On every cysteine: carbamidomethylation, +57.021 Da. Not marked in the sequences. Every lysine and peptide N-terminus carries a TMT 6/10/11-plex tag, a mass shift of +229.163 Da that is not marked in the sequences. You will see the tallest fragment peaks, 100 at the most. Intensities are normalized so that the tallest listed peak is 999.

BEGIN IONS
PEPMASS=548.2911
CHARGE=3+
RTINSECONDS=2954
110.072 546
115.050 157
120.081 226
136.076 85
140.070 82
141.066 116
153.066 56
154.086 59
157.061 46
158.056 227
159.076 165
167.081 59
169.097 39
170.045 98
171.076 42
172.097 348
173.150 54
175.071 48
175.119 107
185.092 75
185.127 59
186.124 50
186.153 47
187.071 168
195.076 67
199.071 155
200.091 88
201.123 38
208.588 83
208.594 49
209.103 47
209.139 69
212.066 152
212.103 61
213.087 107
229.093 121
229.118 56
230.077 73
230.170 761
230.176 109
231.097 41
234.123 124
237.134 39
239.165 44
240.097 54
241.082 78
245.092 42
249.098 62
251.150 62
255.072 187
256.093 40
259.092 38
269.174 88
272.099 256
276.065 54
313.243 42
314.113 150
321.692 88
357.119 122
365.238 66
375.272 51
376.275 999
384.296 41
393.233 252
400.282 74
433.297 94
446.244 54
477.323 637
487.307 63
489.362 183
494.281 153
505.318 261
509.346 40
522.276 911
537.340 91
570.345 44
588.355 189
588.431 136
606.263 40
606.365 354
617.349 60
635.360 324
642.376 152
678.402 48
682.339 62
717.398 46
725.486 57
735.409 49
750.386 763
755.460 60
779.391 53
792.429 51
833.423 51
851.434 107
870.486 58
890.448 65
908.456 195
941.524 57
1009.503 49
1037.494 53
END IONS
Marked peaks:
- 376.275: y1
- 477.323: y2
- 239.165: y2^2+
- 606.365: y3
- 735.409: y4
- 792.429: y5
- 393.233: b1
- 522.276: b2
- 635.360: b3
- 750.386: b4
- 851.434: b5
- 908.456: b6
- 1037.494: b7
- 588.355: y3-H2O
- 717.398: y4-H2O
- 617.349: b3-H2O
- 833.423: b5-H2O
- 890.448: b6-H2O
- 365.238: a1
- 494.281: a2
- 1009.503: a7
- 136.076: imm Y
- 230.170: intact tag
Top candidate: YEIDTGEETK
Reliability: confident
Modified residues: only the fixed ones | Mass error: +0.7 ppm | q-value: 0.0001 | Protein match: Heat shock 70 kDa protein 14 (HSPA14, Q0VDF9) | Organism: Homo sapiens

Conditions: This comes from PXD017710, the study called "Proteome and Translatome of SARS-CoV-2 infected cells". In terms of species, the sample is from Homo sapiens. Sample details: run type: fraction series; material: cells; fraction: 1. Protease used: trypsin. The instrument was Q Exactive HF, and the fragmentation method was HCD.